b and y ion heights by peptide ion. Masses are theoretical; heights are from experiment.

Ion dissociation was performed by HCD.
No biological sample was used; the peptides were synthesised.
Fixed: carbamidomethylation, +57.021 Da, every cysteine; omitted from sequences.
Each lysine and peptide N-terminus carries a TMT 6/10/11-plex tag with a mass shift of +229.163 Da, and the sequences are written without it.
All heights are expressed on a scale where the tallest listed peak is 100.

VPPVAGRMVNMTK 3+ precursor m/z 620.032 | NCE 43
329.239; 100 [b(1)]
376.276; 50 [y(1)]
426.291; 9 [b(2)]
453.790; 2 [b(7)++]
477.323; 29 [y(2)]
519.310; 5 [b(8)++]
608.364; 14 [y(3)]
618.841; 6 [y(9)++]
622.413; 17 [b(4)]
668.376; 6 [y(10)++]
716.902; 13 [y(11)++]
722.407; 21 [y(4)]
750.471; 2 [b(6)]
765.428; 18 [y(12)++]
821.475; 8 [y(5)]
952.516; 7 [y(6)]
1236.675; 2 [y(9)]
1432.797; 2 [y(11)]
1529.849; 2 [y(12)]

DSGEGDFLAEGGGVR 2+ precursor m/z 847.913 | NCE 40
175.119; 53 [y(1)]
274.187; 3 [y(2)]
331.209; 6 [y(3)]
345.197; 52 [b(1)]
388.230; 7 [y(4)]
432.229; 15 [b(2)]
445.252; 68 [y(5)]
489.251; 12 [b(3)]
574.294; 9 [y(6)]
618.293; 20 [b(4)]
645.331; 13 [y(7)]
675.315; 10 [b(5)]
758.416; 7 [y(8)]
790.342; 100 [b(6)]
905.484; 56 [y(9)]
937.410; 38 [b(7)]
1020.511; 3 [y(10)]
1050.494; 15 [b(8)]
1077.532; 14 [y(11)]
1121.531; 8 [b(9)]
1206.575; 1 [y(12)]
1250.574; 3 [b(10)]
1263.596; 4 [y(13)]
1350.628; 17 [y(14)]

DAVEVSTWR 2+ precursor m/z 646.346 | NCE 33
175.119; 100 [y(1)]
345.197; 54 [b(1)]
361.198; 5 [y(2)]
416.234; 38 [b(2)]
462.246; 5 [y(3)]
515.303; 44 [b(3)]
549.278; 15 [y(4)]
644.345; 96 [b(4)]
648.346; 56 [y(5)]
743.414; 57 [b(5)]
777.389; 28 [y(6)]
830.446; 38 [b(6)]
876.457; 25 [y(7)]
931.493; 49 [b(7)]
947.495; 80 [y(8)]
1117.573; 7 [b(8)]

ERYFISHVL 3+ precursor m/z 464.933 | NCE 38
132.102; 8 [y(1)]
231.170; 9 [y(2)]
258.161; 8 [b(2)++]
339.692; 4 [b(3)++]
359.213; 3 [b(1)]
368.229; 1 [y(3)]
413.226; 20 [b(4)++]
455.261; 3 [y(4)]
469.768; 22 [b(5)++]
513.284; 100 [b(6)++]
515.314; 3 [b(2)]
581.814; 25 [b(7)++]
825.446; 4 [b(4)]
938.530; 4 [b(5)]
1025.562; 16 [b(6)]

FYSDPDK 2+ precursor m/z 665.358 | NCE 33
376.276; 48 [y(1)]
377.239; 18 [b(1)]
491.303; 1 [y(2)]
540.302; 10 [b(2)]
588.355; 100 [y(3)]
627.334; 5 [b(3)]
703.382; 4 [y(4)]
742.361; 86 [b(4)]
790.414; 7 [y(5)]
953.478; 10 [y(6)]
954.441; 19 [b(6)]

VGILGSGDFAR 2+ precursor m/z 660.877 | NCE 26
175.119; 27 [y(1)]
246.156; 2 [y(2)]
329.239; 34 [b(1)]
386.260; 10 [b(2)]
393.224; 100 [y(3)]
499.344; 25 [b(3)]
565.273; 4 [y(5)]
612.428; 25 [b(4)]
669.450; 7 [b(5)]
709.326; 22 [y(7)]
756.482; 6 [b(6)]
813.503; 2 [b(7)]
822.410; 23 [y(8)]
928.530; 91 [b(8)]
935.495; 6 [y(9)]
992.516; 39 [y(10)]
1075.599; 9 [b(9)]
1146.636; 18 [b(10)]

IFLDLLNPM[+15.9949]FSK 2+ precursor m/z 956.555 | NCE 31
343.254; 51 [b(1)]
376.276; 20 [y(1)]
463.308; 21 [y(2)]
484.757; 1 [y(6)++]
490.323; 33 [b(2)]
603.407; 29 [b(3)]
610.376; 14 [y(3)]
718.434; 100 [b(4)]
757.412; 3 [y(4)]
831.518; 55 [b(5)]
854.464; 62 [y(5)]
944.602; 69 [b(6)]
968.507; 37 [y(6)]
1058.645; 86 [b(7)]
1081.591; 18 [y(7)]
1155.698; 3 [b(8)]
1194.675; 29 [y(8)]
1302.733; 3 [b(9)]
1309.702; 16 [y(9)]
1422.786; 9 [y(10)]
1449.801; 3 [b(10)]
1536.833; 2 [b(11)]
1569.855; 16 [y(11)]

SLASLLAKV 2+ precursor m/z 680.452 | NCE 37
317.202; 77 [b(1)]
430.286; 67 [b(2)]
475.344; 52 [y(2)]
501.323; 72 [b(3)]
546.381; 79 [y(3)]
588.355; 68 [b(4)]
621.913; 100 [b(8)++]
659.465; 67 [y(4)]
701.440; 79 [b(5)]
772.549; 26 [y(5)]
814.524; 73 [b(6)]
859.581; 51 [y(6)]
885.561; 52 [b(7)]
930.619; 45 [y(7)]
1043.703; 25 [y(8)]

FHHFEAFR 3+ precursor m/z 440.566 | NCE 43
175.119; 45 [y(1)]
257.652; 1 [b(2)++]
322.187; 6 [y(2)]
326.182; 8 [b(3)++]
377.239; 100 [b(1)]
393.224; 26 [y(3)]
399.716; 2 [b(4)++]
403.701; 2 [y(6)++]
464.237; 2 [b(5)++]
514.298; 53 [b(2)]
522.267; 23 [y(4)]
651.356; 2 [b(3)]
669.336; 26 [y(5)]
806.394; 4 [y(6)]

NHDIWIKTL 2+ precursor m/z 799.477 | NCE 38
344.213; 42 [b(1)]
481.272; 23 [b(2)]
590.407; 54 [y(3)]
596.299; 100 [b(3)]
627.874; 8 [y(8)++]
683.406; 26 [b(7)++]
703.492; 35 [y(4)]
709.383; 41 [b(4)]
733.930; 10 [b(8)++]
889.571; 33 [y(5)]
895.462; 40 [b(5)]
1002.655; 33 [y(6)]
1008.546; 14 [b(6)]
1117.682; 17 [y(7)]
1254.741; 12 [y(8)]

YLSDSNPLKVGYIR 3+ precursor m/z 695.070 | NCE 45
175.119; 94 [y(1)]
288.203; 11 [y(2)]
393.234; 99 [b(1)]
451.266; 8 [y(3)]
482.811; 4 [y(6)++]
506.318; 44 [b(2)]
508.288; 35 [y(4)]
587.879; 19 [y(8)++]
593.350; 25 [b(3)]
607.356; 28 [y(5)]
688.417; 12 [y(10)++]
708.377; 100 [b(4)]
738.927; 10 [b(9)++]
789.446; 8 [y(12)++]
795.409; 37 [b(5)]
909.452; 60 [b(6)]
964.614; 16 [y(6)]
1006.504; 7 [b(7)]
1077.698; 7 [y(7)]
1119.588; 10 [b(8)]
1174.751; 29 [y(8)]
1375.826; 8 [y(10)]

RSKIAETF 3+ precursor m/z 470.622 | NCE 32
166.086; 100 [y(1)]
193.639; 5 [b(1)++]
267.134; 60 [y(2)]
415.784; 10 [b(3)++]
472.326; 16 [b(4)++]
473.303; 6 [b(2)]
507.845; 27 [b(5)++]
572.366; 93 [b(6)++]
622.890; 42 [b(7)++]
937.556; 6 [y(6)]

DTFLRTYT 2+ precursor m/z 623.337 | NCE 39
120.066; 9 [y(1)]
283.129; 15 [y(2)]
345.197; 50 [b(1)]
431.753; 50 [b(5)++]
446.245; 43 [b(2)]
482.277; 17 [b(6)++]
540.278; 4 [y(4)]
563.808; 16 [b(7)++]
593.313; 100 [b(3)]
653.362; 5 [y(5)]
706.397; 42 [b(4)]
800.430; 18 [y(6)]
901.478; 44 [y(7)]

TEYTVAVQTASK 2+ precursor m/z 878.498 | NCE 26
331.218; 34 [b(1)]
376.276; 41 [y(1)]
460.260; 76 [b(2)]
463.308; 57 [y(2)]
534.345; 41 [y(3)]
623.324; 50 [b(3)]
635.393; 57 [y(4)]
724.371; 61 [b(4)]
763.451; 84 [y(5)]
823.440; 83 [b(5)]
862.520; 62 [y(6)]
894.477; 74 [b(6)]
933.557; 100 [y(7)]
993.545; 70 [b(7)]
1032.625; 33 [y(8)]
1121.604; 29 [b(8)]
1133.673; 34 [y(9)]
1222.652; 15 [b(9)]
1293.689; 10 [b(10)]
1296.736; 29 [y(10)]
1380.721; 9 [b(11)]
1425.779; 16 [y(11)]